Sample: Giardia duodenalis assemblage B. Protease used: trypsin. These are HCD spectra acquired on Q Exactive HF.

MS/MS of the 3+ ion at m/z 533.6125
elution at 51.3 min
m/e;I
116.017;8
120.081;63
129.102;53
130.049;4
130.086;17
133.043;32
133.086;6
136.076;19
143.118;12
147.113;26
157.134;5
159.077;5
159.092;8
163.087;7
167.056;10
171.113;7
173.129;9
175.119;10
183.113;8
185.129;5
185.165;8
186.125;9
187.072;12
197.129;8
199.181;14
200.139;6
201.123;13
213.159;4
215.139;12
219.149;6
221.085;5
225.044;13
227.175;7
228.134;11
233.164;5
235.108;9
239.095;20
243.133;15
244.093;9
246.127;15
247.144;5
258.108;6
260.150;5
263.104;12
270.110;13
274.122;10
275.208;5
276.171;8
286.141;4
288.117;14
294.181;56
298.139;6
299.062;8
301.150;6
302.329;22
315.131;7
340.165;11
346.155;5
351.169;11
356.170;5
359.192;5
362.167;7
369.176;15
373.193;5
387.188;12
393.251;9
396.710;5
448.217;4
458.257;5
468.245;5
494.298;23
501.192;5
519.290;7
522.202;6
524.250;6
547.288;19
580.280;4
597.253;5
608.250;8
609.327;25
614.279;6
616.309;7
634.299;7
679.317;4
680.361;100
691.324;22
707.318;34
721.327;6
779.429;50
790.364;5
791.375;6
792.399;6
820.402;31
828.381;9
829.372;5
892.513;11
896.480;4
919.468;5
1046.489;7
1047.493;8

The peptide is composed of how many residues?
Residue count: 14.

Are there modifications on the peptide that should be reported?
Yes. On the peptide: carbamidomethylation on C6.

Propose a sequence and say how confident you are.
GKDFVC[Carbamidomethyl]LVADTVFK
Confidence in the match: very strong, 99%

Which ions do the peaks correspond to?
120.081: immonium F | 129.102: y1-H2O | 130.086: y1-NH3 | 133.043: immonium C(cam) | 147.113: y1 | 186.125: b2 | 197.129: y3++ | 270.110: int. ADT-H2O | 276.171: y2-H2O | 286.141: int. VAD | 288.117: int. ADT | 294.181: y2 | 301.150: b3 | 373.193: int. VC[Carbamidomethyl]L | 387.188: int. VADT | 393.251: y3 | 448.217: b4 | 494.298: y4 | 519.290: a5 | 522.202: int. DFVC[Carbamidomethyl] | 547.288: b5 | 609.327: y5 | 680.361: y6 | 707.318: b6 | 779.429: y7 | 820.402: b7 | 892.513: y8 | 919.468: b8

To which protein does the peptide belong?
Proteasome subunit beta (QR46_1419, A0A132NWV2), residues 9 to 22.

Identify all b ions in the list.
b2, b3, b4, b5, b6, b7 and b8.

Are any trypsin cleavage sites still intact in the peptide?
1 missed: after K2.